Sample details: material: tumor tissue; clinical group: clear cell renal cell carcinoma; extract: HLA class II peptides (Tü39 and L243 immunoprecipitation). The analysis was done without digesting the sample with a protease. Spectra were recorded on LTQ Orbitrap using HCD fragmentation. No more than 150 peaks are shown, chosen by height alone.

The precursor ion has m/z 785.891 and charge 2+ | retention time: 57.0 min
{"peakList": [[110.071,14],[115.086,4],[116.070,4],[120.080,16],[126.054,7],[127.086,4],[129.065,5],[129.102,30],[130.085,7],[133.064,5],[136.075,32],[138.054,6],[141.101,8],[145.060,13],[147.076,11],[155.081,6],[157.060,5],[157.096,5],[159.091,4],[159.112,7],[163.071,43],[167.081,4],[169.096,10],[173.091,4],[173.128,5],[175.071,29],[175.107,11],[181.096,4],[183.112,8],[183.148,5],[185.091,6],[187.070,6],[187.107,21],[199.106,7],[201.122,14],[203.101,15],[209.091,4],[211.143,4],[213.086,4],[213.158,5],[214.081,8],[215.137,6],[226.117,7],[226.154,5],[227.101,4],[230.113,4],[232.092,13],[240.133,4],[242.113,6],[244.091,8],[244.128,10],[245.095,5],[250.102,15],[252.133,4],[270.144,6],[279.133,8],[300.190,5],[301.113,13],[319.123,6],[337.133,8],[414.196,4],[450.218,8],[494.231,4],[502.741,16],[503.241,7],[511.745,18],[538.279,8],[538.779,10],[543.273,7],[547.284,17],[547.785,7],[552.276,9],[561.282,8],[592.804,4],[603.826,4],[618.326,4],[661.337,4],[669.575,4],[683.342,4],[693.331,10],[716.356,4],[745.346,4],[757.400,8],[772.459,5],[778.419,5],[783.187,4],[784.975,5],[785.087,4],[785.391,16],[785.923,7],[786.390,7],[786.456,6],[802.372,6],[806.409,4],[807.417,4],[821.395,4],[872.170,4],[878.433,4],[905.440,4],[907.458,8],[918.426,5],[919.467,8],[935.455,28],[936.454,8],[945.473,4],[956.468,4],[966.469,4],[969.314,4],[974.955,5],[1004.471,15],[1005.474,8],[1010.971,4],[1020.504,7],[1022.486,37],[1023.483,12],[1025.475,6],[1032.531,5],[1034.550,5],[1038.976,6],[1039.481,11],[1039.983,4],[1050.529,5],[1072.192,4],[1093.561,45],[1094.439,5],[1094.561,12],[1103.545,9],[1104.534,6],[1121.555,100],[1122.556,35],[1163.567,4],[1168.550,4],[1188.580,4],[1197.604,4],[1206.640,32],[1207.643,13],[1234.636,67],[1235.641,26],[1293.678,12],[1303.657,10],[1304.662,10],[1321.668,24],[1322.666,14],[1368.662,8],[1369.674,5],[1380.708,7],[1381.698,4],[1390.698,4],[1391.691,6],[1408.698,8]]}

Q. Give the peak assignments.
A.
m/z 163.07: y2 +SG
m/z 250.10: y3 +S
m/z 337.13: y4 +S
m/z 450.22: y5 +L
m/z 878.43: y9
m/z 1034.55: y10 +R
m/z 1197.60: y11 +Y
m/z 1368.66: y13 +GN
m/z 203.10: b2 +TT
m/z 693.33: b6
m/z 806.41: b7 +I
m/z 935.46: b8 +E
m/z 1022.49: b9 +S
m/z 511.75: b9++
m/z 1121.56: b10 +V
m/z 561.28: b10++
m/z 1234.64: b11 +L
m/z 1321.67: b12 +S
m/z 661.34: b12++
m/z 1408.70: b13 +S
m/z 145.06: y2-H2O
m/z 232.09: y3-H2O
m/z 319.12: y4-H2O
m/z 185.09: b2-H2O
m/z 242.11: b3-H2O
m/z 918.43: b8-NH3
m/z 1004.47: b9-H2O
m/z 502.74: b9-H2O++
m/z 1103.55: b10-H2O
m/z 1104.53: b10-NH3
m/z 552.28: b10-H2O++
m/z 1303.66: b12-H2O
m/z 1390.70: b13-H2O
m/z 175.11: a2
m/z 778.42: a7
m/z 907.46: a8
m/z 1093.56: a10
m/z 1206.64: a11
m/z 1293.68: a12
m/z 1380.71: a13
m/z 147.08: int SS-CO
m/z 157.06: int SS-H2O
m/z 159.11: int SV-CO
m/z 169.10: int SV-H2O
m/z 173.13: int LS-CO
m/z 175.07: int SS
m/z 183.11: int LS-H2O
m/z 187.11: int SV
m/z 201.12: int LS
m/z 213.16: int VL
m/z 300.19: int SVL
m/z 136.08: imm. Y
m/z 503.24: b9-H2O++ 13C
m/z 807.42: b7 13C
m/z 936.45: b8 13C
m/z 1005.47: b9-H2O 13C
m/z 1023.48: b9 13C
m/z 1094.56: a10 13C
m/z 1122.56: b10 13C
m/z 1207.64: a11 13C
m/z 1235.64: b11 13C
m/z 1304.66: b12-H2O 13C
m/z 1322.67: b12 13C
m/z 1369.67: y13 13C
m/z 1391.69: b13-H2O 13C

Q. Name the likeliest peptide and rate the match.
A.
#1 TTGNYRIESVLSSSG 99%